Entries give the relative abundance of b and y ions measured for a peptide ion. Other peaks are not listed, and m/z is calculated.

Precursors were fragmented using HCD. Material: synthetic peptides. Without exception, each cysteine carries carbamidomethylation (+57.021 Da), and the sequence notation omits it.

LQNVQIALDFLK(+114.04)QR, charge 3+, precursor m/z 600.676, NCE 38
175.119 29 y1
242.150 51 b2
303.178 25 y2
329.703 6 y4 2+
356.193 24 b3
455.261 29 b4
545.315 81 y3
583.320 32 b5
658.399 66 y4
696.404 14 b6
767.441 7 b7
805.468 83 y5
920.495 100 y6
1033.579 61 y7
1104.616 67 y8
1217.700 29 y9
1345.759 10 y10

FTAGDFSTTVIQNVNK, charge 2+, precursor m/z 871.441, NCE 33
147.113 14 y1
249.123 73 b2
261.156 73 y2
320.160 4 b3
360.224 26 y3
377.182 10 b4
474.267 73 y4
492.209 40 b5
602.326 82 y5
715.410 100 y6
814.478 38 y7
915.526 51 y8
928.405 3 b9
1016.573 52 y9
1027.473 1 b10
1103.605 77 y10
1250.674 40 y11
1365.701 14 y12
1422.722 30 y13
1493.759 23 y14
1594.807 1 y15

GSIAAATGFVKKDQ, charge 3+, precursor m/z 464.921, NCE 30
145.061 6 b2
147.076 40 y1
258.145 9 b3
262.103 5 y2
329.182 5 b4
382.719 4 y6 2+
390.198 11 y3
411.229 13 y7 2+
461.753 37 y8 2+
497.272 40 y9 2+
518.293 11 y4
532.790 67 y10 2+
568.309 100 y11 2+
617.362 14 y5
623.843 3 b13 2+
624.851 11 y12 2+
764.430 7 y6
821.452 20 y7
922.499 14 y8
993.536 5 y9

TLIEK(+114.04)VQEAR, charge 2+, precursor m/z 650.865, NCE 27
175.119 10 y1
215.139 70 b2
246.156 19 y2
328.223 16 b3
375.199 21 y3
422.735 7 y6 2+
457.266 7 b4
487.257 17 y7 2+
503.257 40 y4
543.799 100 y8 2+
600.341 9 y9 2+
602.326 40 y5
699.404 12 b5
798.472 11 b6
844.464 48 y6
926.531 6 b7
973.506 87 y7
1055.573 7 b8
1086.590 68 y8
1126.610 4 b9

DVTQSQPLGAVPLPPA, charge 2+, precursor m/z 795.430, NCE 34
187.108 30 y2
215.103 4 b2
284.160 100 y3
316.150 3 b3
444.209 3 b4
494.297 6 y5
531.241 3 b5
593.366 2 y6
659.299 3 b6
869.436 2 b8
931.561 2 y10
997.495 3 b10
1096.563 2 b11

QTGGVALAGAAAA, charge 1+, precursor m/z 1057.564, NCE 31
230.114 34 b2
443.225 34 b5
514.262 100 b6
544.309 37 y7
627.346 47 b7
698.383 74 b8
755.405 37 b9
826.442 73 b10
897.479 42 b11

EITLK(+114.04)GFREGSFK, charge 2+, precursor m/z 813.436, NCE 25
147.113 14 y1
344.182 18 b3
438.235 10 y4
585.307 16 y9 2+
641.849 23 y10 2+
692.373 100 y11 2+
699.404 18 b5
748.915 18 y12 2+
927.468 52 y8
1169.606 32 y9
1188.637 14 b9
1282.690 12 y10
1332.691 11 b11
1383.738 14 y11
1479.759 16 b12

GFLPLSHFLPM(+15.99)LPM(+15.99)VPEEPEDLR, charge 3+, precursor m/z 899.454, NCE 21
175.119 1 y1
205.097 4 b2
288.203 7 y2
318.181 6 b3
492.735 26 y8 2+
542.269 5 y9 2+
555.311 2 b10 2+
628.828 16 b11 2+
629.325 21 y5
664.314 100 y11 2+
685.370 25 b12 2+
720.856 11 y12 2+
733.897 5 b13 2+
752.409 1 b7
758.368 3 y6
807.415 13 b14 2+
842.900 75 y14 2+
856.949 39 b15 2+
887.411 2 y7
899.477 48 b8
984.463 74 y8
1012.561 57 b9
1034.518 3 b18 2+
1083.532 7 y9
1190.090 12 y20 2+
1230.567 3 y10
1256.650 7 b11
1327.620 23 y11
1369.734 33 b12
1440.704 1 y12
1712.890 5 b15

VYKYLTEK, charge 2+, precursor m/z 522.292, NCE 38
147.113 64 y1
263.139 9 b2
276.155 30 y2
377.203 69 y3
391.234 10 b3
472.758 7 y7 2+
490.287 51 y4
554.297 7 b4
653.350 100 y5
781.445 81 y6
944.509 36 y7

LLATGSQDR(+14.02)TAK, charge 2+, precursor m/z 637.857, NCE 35
147.113 7 y1
218.150 2 y2
227.175 75 b2
298.213 16 b3
319.198 1 y3
399.260 2 b4
410.220 2 y7 2+
438.730 11 y8 2+
489.254 29 y9 2+
524.773 48 y10 2+
581.315 20 y11 2+
604.341 8 y5
732.400 9 y6
819.432 15 y7
876.453 60 y8
977.501 61 y9
1048.538 100 y10
1128.601 2 b11
1161.622 7 y11